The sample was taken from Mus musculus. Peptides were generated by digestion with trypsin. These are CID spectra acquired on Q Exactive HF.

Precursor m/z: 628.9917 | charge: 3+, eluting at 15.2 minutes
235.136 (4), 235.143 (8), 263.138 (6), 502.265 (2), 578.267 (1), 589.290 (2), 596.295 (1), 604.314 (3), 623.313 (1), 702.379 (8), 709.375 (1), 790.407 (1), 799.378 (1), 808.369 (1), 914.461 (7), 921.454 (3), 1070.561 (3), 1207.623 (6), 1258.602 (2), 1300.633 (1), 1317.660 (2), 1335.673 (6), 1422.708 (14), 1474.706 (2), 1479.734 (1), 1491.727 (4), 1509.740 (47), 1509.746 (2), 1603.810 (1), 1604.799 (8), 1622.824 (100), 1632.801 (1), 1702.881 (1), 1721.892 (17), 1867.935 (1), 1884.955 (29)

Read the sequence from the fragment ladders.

Neutral precursor mass: 1883.953 Da, from m/z 628.9917 at charge 3+.

Stepping through the y ions from the C-terminus, beginning from water plus a proton (19.018):
y(n) 502.265: +483.247 = a stretch that the mass alone does not identify
y(n) 589.290: +87.025 = S
y(n) 702.379: +113.089 = L/I
y(n) 914.461: +212.082 = perhaps D + P (order unknown)
y(n) 1070.561: +156.100 = R
y(n) 1207.623: +137.062 = H
y(n) 1335.673: +128.050 = Q
y(n) 1422.708: +87.035 = S
y(n) 1509.740: +87.032 = S
y(n) 1622.824: +113.084 = L/I
y(n) 1721.892: +99.068 = V
Gap between the last y ion and the whole peptide (MH+): 163.07 = Y

These singly charged ions give only part of the sequence: YVLSSQHR(212.082 Da)LS(483.247 Da). Each L may be isoleucine.

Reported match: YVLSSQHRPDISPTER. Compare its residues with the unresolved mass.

212.082 Da is PD, whose residues add up to 212.080.
483.247 Da is PTER, whose residues add up to 483.244.
Peptide mass: 1883.949 Da (calculated).

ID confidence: 0.99
What each peak is: 235.14 -> a(2), 263.14 -> b(2), 502.27 -> y(4), 589.29 -> y(5), 604.31 -> y(10)²⁺, 623.31 -> parent-NH3³⁺, 702.38 -> y(6), 914.46 -> y(8), 1070.56 -> y(9), 1207.62 -> y(10), 1317.66 -> y(11)-H2O, 1335.67 -> y(11), 1422.71 -> y(12), 1491.73 -> y(13)-H2O, 1509.74 -> y(13), 1604.80 -> y(14)-H2O, 1622.82 -> y(14), 1721.89 -> y(15), 1884.96 -> parent